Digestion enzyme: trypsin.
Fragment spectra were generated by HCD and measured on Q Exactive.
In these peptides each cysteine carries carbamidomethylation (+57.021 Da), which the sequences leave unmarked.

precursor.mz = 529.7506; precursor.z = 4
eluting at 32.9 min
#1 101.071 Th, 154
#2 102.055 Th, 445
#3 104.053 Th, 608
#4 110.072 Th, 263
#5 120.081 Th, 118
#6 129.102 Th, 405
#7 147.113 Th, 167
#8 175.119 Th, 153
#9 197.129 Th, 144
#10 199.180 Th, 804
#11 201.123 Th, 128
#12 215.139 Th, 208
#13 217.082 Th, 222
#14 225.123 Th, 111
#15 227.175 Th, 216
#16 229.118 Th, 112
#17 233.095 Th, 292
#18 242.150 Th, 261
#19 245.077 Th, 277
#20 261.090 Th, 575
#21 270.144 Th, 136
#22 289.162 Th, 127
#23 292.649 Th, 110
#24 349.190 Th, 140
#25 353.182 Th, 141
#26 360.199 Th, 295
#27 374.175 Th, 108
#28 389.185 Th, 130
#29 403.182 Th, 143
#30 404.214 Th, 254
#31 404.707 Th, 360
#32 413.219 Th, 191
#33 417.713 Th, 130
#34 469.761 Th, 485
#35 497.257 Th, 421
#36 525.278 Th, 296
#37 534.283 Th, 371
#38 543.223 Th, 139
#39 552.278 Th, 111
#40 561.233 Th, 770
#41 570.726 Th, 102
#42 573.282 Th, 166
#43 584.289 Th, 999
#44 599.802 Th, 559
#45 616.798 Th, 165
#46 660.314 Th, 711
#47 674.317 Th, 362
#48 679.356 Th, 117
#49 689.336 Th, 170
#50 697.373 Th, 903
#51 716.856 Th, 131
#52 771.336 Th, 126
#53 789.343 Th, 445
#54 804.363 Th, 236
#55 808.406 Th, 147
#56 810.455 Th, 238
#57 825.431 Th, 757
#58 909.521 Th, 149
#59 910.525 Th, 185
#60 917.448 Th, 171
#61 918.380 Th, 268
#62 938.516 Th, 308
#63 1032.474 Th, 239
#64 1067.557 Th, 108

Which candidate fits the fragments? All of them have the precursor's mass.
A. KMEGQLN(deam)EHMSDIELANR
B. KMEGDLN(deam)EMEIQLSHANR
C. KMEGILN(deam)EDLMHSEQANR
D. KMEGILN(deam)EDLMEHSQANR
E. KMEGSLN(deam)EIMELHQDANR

KMEGDLN(deam)EMEIQLSHANR, choice B.

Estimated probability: 0.98
Fragment matches: 175.119 [y1], 289.162 [y2], 360.199 [y3], 497.257 [y4], 584.289 [y5], 292.649 [y5^2], 697.373 [y6], 349.190 [y6^2], 825.431 [y7], 413.219 [y7^2], 938.516 [y8], 469.761 [y8^2], 1067.557 [y9], 534.283 [y9^2], 599.802 [y10^2], 389.185 [b3], 561.233 [b5], 674.317 [b6], 789.343 [b7], 918.380 [b8], 679.356 [y6-H2O], 808.406 [y7-NH3], 404.214 [y7-H2O^2], 404.707 [y7-NH3^2], 525.278 [y9-H2O^2], 543.223 [b5-H2O], 771.336 [b7-H2O], 201.123 [int(LS)], 217.082 [int(N(deam)E-CO)], 229.118 [int(DL)], 233.095 [int(ME-CO)], 242.150 [int(IQ)], 245.077 [int(N(deam)E)], 261.090 [int(ME)], 374.175 [int(MEI)], 101.071 [Imm-Q], 102.055 [Imm-E], 104.053 [Imm-M], 110.072 [Imm-H]